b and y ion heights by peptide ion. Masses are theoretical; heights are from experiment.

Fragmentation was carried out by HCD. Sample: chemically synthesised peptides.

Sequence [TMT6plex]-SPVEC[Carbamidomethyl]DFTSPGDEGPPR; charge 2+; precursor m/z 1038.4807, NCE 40
175.119  16 "y1"
272.172  7 "y2"
317.202  72 "b1"
369.224  23 "y3"
414.255  4 "b2"
426.246  100 "y4"
513.323  16 "b3"
555.289  83 "y5"
642.366  13 "b4"
670.315  3 "y6"
727.337  2 "y7"
802.397  3 "b5"
824.390  13 "y8"
911.422  7 "y9"
917.424  18 "b6"
1012.469  5 "y10"
1064.492  3 "b7"
1159.538  13 "y11"
1165.540  2 "b8"
1252.572  1 "b9"
1274.565  2 "y12"
1434.595  1 "y13"

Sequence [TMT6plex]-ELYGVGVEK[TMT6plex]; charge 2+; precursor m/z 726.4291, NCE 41
359.213  100 "b1"
376.276  43 "y1"
472.297  61 "b2"
505.318  29 "y2"
604.387  10 "y3"
635.360  31 "b3"
661.408  45 "y4"
692.382  50 "b4"
760.477  11 "y5"
791.450  22 "b5"
817.498  32 "y6"
848.472  25 "b6"
947.540  10 "b7"
980.561  19 "y7"
1076.583  8 "b8"
1093.646  13 "y8"

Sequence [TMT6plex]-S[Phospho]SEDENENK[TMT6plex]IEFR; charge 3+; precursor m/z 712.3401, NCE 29
175.119  45 "y1"
322.187  100 "y2"
397.169  19 "b1"
451.230  5 "y3"
461.290  6 "y5²⁺"
518.311  31 "y6²⁺"
564.314  5 "y4"
582.832  8 "y7²⁺"
613.243  8 "b3"
639.854  35 "y8²⁺"
704.375  96 "y9²⁺"
728.270  18 "b4"
761.889  17 "y10²⁺"
786.353  10 "b9²⁺"
826.410  13 "y11²⁺"
869.926  19 "y12²⁺"
907.417  33 "b11²⁺"
980.951  9 "b12²⁺"

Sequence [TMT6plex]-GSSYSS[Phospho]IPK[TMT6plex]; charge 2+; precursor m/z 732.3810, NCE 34
287.192  9 "b1"
374.224  10 "b2"
376.276  16 "y1"
461.256  13 "b3"
473.328  100 "y2"
586.413  13 "y3"
624.319  17 "b4"
711.351  10 "b5"

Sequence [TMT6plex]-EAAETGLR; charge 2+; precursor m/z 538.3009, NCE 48
175.119  100 "y1"
288.203  4 "y2"
345.224  7 "y3"
359.213  33 "b1"
430.250  38 "b2"
446.272  28 "y4"
501.287  43 "b3"
630.330  40 "b4"
717.389  22 "y7"
731.377  11 "b5"
788.399  18 "b6"

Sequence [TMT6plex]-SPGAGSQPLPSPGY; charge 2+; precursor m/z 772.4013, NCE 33
182.081  2 "y1"
239.103  4 "y2"
317.202  6 "b1"
336.155  100 "y3"
423.187  7 "y4"
471.276  2 "b3"
520.240  24 "y5"
542.314  5 "b4"
599.335  4 "b5"
686.367  7 "b6"
730.377  4 "y7"
814.426  43 "b7"
911.478  6 "b8"
1024.562  45 "b9"
1208.647  13 "b11"

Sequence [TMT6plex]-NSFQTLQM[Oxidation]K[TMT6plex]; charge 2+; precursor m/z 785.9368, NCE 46
344.213  100 "b1"
376.276  43 "y1"
431.245  99 "b2"
578.314  69 "b3"
706.372  85 "b4"
807.420  44 "b5"
920.504  14 "b6"
1048.562  5 "b7"

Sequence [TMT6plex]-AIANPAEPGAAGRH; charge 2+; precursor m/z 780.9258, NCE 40
156.077  21 "y1"
301.207  100 "b1"
312.178  1 "y2"
369.199  3 "y3"
414.291  57 "b2"
440.236  2 "y4"
485.328  41 "b3"
511.274  14 "y5"
568.295  1 "y6"
599.371  57 "b4"
665.348  41 "y7"
696.424  7 "b5"
703.391  3 "b13²⁺"
767.461  10 "b6"
794.390  3 "y8"
865.427  2 "y9"
896.504  17 "b7"
962.480  17 "y10"
1050.578  1 "b9"
1076.523  5 "y11"
1147.560  6 "y12"
1260.644  3 "y13"

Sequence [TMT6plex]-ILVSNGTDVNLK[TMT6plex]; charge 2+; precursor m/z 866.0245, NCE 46
343.254  100 "b1"
376.276  32 "y1"
456.338  70 "b2"
489.360  14 "y2"
555.407  22 "b3"
603.403  10 "y3"
642.439  7 "b4"
702.471  7 "y4"
756.482  3 "b5"
813.503  2 "b6"
817.498  2 "y5"
975.567  1 "y7"
1029.578  6 "b8"

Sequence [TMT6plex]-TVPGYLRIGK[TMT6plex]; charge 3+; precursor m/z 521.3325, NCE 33
273.694  7 "y3²⁺"
331.218  33 "b1"
351.745  4 "y4²⁺"
376.276  13 "y1"
408.287  6 "y5²⁺"
430.286  65 "b2"
433.297  86 "y2"
489.819  3 "y6²⁺"
508.808  73 "b7²⁺"
546.381  81 "y3"
565.350  6 "b8²⁺"
566.856  100 "y8²⁺"
584.361  36 "b4"
593.861  3 "b9²⁺"
616.390  40 "y9²⁺"
747.424  41 "b5"
860.508  7 "b6"
1132.704  5 "y8"

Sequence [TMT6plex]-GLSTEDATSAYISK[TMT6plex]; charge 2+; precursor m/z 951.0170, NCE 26
287.192  14 "b1"
376.276  74 "y1"
400.276  38 "b2"
463.308  96 "y2"
487.308  29 "b3"
576.392  29 "y3"
588.355  13 "b4"
717.398  22 "b5"
739.455  31 "y4"
810.492  16 "y5"
832.425  100 "b6"
897.524  23 "y6"
903.462  23 "b7"
998.572  22 "y7"
1004.510  19 "b8"
1069.609  70 "y8"
1091.542  12 "b9"
1162.579  25 "b10"
1184.636  20 "y9"
1313.679  12 "y10"
1325.642  26 "b11"
1414.726  14 "y11"
1438.726  21 "b12"
1501.758  16 "y12"

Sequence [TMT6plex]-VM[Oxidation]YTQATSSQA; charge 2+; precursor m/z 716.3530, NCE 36
218.114  36 "y2"
305.146  13 "y3"
329.239  39 "b1"
392.178  4 "y4"
476.274  50 "b2"
639.337  63 "b3"
740.385  69 "b4"
868.444  100 "b5"
939.481  84 "b6"
1040.528  33 "b7"
1127.560  10 "b8"

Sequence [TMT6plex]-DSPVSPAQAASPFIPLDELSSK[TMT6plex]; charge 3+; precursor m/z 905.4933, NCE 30
345.197  2 "b1"
376.276  9 "y1"
432.229  3 "b2"
463.308  11 "y2"
550.340  18 "y3"
559.319  30 "y8²⁺"
615.861  5 "y9²⁺"
628.350  25 "b4"
663.424  9 "y4"
715.382  44 "b5"
737.921  14 "y11²⁺"
781.437  3 "y12²⁺"
792.466  8 "y5"
812.435  2 "b6"
883.472  15 "b7"
907.493  11 "y6"
1011.531  13 "b8"
1020.577  2 "y7"
1082.568  10 "b9"
1117.630  100 "y8"
1153.605  18 "b10"
1230.714  4 "y9"
1240.637  36 "b11"
1377.783  4 "y10"
1474.835  28 "y11"
1484.758  3 "b13"
1561.867  6 "y12"
1597.842  6 "b14"

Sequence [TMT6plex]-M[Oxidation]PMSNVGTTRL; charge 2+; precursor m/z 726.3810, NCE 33
288.203  3 "y2"
377.206  68 "b1"
389.251  3 "y3"
490.298  3 "y4"
538.282  8 "y10²⁺"
547.320  6 "y5"
605.299  4 "b3"
646.388  4 "y6"
660.834  17 "b10²⁺"
760.431  8 "y7"
806.374  10 "b5"
847.463  7 "y8"
905.442  8 "b6"
962.464  10 "b7"
978.504  3 "y9"
1063.511  3 "b8"
1075.556  100 "y10"